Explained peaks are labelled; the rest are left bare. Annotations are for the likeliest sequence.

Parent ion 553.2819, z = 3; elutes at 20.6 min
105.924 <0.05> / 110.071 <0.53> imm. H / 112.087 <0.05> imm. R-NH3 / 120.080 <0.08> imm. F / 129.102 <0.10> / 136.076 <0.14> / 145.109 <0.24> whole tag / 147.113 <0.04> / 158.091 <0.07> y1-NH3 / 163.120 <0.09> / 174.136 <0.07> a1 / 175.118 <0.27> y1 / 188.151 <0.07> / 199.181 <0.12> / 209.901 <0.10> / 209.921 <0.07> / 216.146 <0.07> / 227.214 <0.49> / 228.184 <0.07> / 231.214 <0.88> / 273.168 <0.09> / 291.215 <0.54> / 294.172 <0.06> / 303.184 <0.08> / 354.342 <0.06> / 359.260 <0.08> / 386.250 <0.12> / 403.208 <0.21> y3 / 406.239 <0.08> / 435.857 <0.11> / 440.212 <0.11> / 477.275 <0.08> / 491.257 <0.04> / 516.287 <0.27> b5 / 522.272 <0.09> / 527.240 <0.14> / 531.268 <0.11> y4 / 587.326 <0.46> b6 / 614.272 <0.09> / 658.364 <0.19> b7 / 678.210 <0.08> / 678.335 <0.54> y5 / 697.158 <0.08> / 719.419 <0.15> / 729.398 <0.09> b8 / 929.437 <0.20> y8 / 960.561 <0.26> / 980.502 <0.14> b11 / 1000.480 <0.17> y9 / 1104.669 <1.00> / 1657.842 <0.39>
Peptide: (+144.10)-GVGTGAAAGGHFQPMR [99%]
PTMs: an iTRAQ 4-plex tag on the N-terminus
Elemental formula: C68[13C]3H112N23[15N]O20S
Theoretical neutral mass: 1656.8276 Da
Precursor error: -2.3 ppm
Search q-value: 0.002
Neutral mass: 1656.824 Da
Order not fixed by the main ion series: G1-G5, G9-H11, P14-M15

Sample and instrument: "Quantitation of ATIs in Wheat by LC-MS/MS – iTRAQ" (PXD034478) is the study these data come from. Species in the dataset: Triticum aestivum and Triticum turgidum subsp. durum. The sample: material: wholemeal flour (grain); extract: total extractable protein (50% 1-propanol, Tris-HCl, DTT), tryptic peptides; itraq mix: control cultivar (114, 116) and ATI-silenced line (115, 117). The enzyme used for digestion was trypsin. Measurements were performed with Q Exactive HF as the instrument.